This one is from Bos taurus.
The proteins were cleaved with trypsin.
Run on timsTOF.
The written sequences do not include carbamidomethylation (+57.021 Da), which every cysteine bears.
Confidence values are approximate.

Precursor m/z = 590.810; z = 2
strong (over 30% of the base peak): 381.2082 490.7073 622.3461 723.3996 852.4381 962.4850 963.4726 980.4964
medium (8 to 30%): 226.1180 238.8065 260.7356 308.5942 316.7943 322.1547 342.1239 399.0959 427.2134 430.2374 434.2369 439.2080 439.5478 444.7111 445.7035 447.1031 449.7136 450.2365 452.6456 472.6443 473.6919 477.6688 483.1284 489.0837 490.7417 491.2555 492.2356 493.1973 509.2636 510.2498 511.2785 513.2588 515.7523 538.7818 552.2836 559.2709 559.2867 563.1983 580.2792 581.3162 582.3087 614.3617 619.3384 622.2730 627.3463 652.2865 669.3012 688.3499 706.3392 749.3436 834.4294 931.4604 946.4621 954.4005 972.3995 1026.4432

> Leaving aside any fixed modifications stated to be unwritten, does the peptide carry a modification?
Modifications to report: none.

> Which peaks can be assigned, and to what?
381.21 → y3
509.26 → y4
622.35 → y5
723.40 → y6
852.44 → y7
980.50 → y8
490.74 → y8^2
559.27 → b5
491.26 → y4-H2O
492.24 → y4-NH3
834.43 → y7-H2O
962.49 → y8-H2O
963.47 → y8-NH3
538.78 → y9-NH3^2
582.31 → prec-NH3^2

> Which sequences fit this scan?
1. SLQETIQSFK: secure

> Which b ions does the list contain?
b5.

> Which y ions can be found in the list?
y3, y4, y5, y6, y7 and y8.

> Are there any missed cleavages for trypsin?
No site was missed.

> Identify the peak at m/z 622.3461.
The ion observed at m/z 622.3461 is y5. It represents the last 5 residues (IQSFK), charge 1+.